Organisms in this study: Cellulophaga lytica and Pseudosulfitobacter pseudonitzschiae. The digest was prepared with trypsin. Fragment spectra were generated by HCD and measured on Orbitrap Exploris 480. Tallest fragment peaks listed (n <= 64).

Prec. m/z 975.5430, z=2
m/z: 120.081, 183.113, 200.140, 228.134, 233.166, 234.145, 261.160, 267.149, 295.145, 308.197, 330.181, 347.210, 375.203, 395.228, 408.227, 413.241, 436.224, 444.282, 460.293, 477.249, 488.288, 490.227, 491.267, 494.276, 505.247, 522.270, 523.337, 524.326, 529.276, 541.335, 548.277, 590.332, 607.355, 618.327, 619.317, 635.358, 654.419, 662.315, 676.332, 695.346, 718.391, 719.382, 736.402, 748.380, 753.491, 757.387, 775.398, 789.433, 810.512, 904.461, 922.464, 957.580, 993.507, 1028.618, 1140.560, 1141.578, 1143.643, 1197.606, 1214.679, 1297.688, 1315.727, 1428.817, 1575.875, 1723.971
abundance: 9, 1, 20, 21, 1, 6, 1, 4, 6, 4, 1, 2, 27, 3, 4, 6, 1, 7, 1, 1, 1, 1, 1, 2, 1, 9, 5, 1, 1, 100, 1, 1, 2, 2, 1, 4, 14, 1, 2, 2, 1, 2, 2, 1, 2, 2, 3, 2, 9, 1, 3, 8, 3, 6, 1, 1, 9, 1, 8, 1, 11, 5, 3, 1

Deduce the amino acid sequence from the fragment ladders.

For the precursor at m/z 975.5430 in charge state 2+, the neutral mass is 1949.071 Da.

In the y series, reading runs from the C-terminus and begins at water plus a proton (19.018):
y2 234.145: +215.127 = a gap that fits K + S (order open)
y4 444.282: +210.137 = a gap that fits L/I + P (order open)
y5 541.335: +97.053 = P
y6 654.419: +113.084 = L/I
y7 753.491: +99.072 = V
y8 810.512: +57.021 = G
y9 957.580: +147.068 = F
y10 1028.618: +71.038 = A
y11 1143.643: +115.025 = D
y12 1214.679: +71.036 = A
y13 1315.727: +101.048 = T
y14 1428.817: +113.090 = L/I
y15 1575.875: +147.058 = F
Beyond the last y ion, up to the whole peptide (MH+): 374.20 = a gap (residues unknown)

b series, N-terminal residue first, counted from a proton (1.007):
b2 228.134: +227.127 = a gap that fits A + R, or L/I + N, or Q + V (order open)
b3 375.203: +147.069 = F
b4 522.270: +147.067 = F
b5 635.358: +113.088 = L/I
b6 736.402: +101.044 = T
b ion 922.464: +186.062 = a gap that fits W, or A + D, or E + G (order open)
b ion 993.507: +71.043 = A
b ion 1140.560: +147.053 = F

Together the steps give [227.127 Da]FFLTADAFGVLP[210.137 Da][215.127 Da], with each open stretch written as its mass. Any L could be I.

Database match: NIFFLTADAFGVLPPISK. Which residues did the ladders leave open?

Gap 227.127 -> NI (227.127)
Gap 210.137 -> PI (210.137)
Gap 215.127 -> SK (215.127)
Its calculated mass is 1949.066 Da, and the precursor gives 1949.071.

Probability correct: 99%
Identified fragments: imm. F (120.081), a2 (200.140), b2 (228.134), internal IF-CO (233.166), y2 (234.145), internal IF (261.160), internal FF-CO (267.149), internal FF (295.145), internal LPP (308.197), a3 (347.210), b3 (375.203), internal PPIS (395.228), internal IFF (408.227), y4 (444.282), a4 (494.276), b4-NH3 (505.247), b4 (522.270), y5 (541.335), b5-NH3 (618.327), b5 (635.358), y6 (654.419), b6-H2O (718.391), b6-NH3 (719.382), b6 (736.402), y7 (753.491), b7-H2O (789.433), y8 (810.512), b8-H2O (904.461), b8 (922.464), y9 (957.580), b9 (993.507), y10 (1028.618), b10 (1140.560), y11 (1143.643), b11 (1197.606), y12 (1214.679), y13 (1315.727), y14 (1428.817), y15 (1575.875)